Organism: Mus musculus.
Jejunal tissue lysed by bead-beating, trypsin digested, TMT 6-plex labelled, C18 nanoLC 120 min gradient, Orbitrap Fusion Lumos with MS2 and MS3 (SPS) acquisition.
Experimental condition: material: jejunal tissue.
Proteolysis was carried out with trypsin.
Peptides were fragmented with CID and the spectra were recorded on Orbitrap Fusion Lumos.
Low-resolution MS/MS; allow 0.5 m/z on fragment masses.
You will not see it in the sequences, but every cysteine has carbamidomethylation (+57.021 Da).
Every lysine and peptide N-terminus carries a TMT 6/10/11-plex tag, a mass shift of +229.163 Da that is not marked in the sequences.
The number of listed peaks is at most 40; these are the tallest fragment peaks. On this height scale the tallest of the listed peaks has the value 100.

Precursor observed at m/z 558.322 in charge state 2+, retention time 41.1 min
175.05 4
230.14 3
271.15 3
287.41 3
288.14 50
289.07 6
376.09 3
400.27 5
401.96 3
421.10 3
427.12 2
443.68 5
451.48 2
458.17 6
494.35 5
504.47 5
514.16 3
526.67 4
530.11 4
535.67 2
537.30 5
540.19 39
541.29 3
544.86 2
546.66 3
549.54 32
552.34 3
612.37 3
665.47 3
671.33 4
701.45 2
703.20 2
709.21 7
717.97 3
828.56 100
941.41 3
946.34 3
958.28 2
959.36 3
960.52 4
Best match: GQDAGGLLR [about even]; or GGRGGGRGGR [less likely]
The fragments do not clearly separate these candidates.
Peak annotations for the first candidate: 828.56: b7 | 288.14: y2 | 549.54: prec-H2O²⁺ | 458.17: y4 | 175.05: y1 | 530.11: b3 | 271.15: y2-NH3 | 941.41: b8 | 701.45: y7